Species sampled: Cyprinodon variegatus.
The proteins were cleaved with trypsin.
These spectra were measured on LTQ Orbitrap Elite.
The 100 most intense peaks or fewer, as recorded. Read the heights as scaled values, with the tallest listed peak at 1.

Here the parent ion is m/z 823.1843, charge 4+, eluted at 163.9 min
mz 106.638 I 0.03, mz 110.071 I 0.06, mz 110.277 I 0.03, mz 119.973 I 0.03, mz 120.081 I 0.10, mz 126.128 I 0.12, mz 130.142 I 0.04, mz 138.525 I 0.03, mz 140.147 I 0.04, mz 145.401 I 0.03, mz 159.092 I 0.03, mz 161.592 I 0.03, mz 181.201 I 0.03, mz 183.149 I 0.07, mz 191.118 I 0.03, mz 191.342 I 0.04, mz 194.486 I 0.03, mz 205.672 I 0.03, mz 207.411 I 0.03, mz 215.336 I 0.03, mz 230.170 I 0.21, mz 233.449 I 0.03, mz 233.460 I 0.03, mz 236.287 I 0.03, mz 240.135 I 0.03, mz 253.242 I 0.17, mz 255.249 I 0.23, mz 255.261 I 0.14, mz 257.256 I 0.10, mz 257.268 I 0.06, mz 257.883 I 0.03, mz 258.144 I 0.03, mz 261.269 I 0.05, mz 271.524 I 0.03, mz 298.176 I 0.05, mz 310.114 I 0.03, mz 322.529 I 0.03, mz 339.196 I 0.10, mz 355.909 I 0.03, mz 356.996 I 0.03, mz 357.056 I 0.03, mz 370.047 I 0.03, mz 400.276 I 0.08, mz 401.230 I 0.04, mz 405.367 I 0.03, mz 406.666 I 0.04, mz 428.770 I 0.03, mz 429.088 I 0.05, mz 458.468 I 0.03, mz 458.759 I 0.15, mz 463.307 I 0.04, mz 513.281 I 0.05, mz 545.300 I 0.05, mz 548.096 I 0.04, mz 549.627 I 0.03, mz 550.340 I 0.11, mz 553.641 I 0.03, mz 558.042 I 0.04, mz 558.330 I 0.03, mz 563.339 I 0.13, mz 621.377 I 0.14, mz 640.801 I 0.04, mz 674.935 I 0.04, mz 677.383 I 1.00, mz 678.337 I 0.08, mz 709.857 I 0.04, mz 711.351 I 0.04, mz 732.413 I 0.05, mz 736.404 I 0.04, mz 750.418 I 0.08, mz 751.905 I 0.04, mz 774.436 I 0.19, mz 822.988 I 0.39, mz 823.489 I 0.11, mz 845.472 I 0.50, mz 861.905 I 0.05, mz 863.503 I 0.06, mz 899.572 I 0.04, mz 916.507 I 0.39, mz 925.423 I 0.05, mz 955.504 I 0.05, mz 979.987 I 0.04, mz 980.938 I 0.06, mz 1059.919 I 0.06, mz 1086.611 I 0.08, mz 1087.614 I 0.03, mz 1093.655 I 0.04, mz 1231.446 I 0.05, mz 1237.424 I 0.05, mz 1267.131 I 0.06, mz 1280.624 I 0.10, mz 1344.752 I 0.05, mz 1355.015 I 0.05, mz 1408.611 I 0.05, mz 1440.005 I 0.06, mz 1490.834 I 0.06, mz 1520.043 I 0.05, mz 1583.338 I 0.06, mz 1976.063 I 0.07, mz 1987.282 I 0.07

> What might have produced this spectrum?
(+229.16)-IGYNPAAVAFVPISGWHGDNMLEASSK(+229.16) (very high, 99%)

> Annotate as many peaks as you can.
Imm-H = 110.071, Imm-F = 120.081, tag reporter = 126.128, tag reporter = 130.142, Imm-W = 159.092, cleaved tag = 230.170, int(PAA) = 240.135, int(ISG) = 258.144, int(PIS) = 298.176, int(HGD) = 310.114, b(2) = 400.276, y(2) = 463.307, y(3) = 550.340, b(3) = 563.339, y(4) = 621.377, b(4) = 677.383, int(PISGWH) = 678.337, y(5)-H2O = 732.413, y(5) = 750.418, b(5) = 774.436, b(6) = 845.472, y(6) = 863.503, b(7) = 916.507, b(9) = 1086.611, b(9) M+1 = 1087.614, y(10) = 1280.624

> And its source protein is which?
Elongation factor 1-alpha (A0A3Q2DBM8), residues 181 to 207 (other genes whose proteins hold it: 2).

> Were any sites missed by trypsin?
No, none.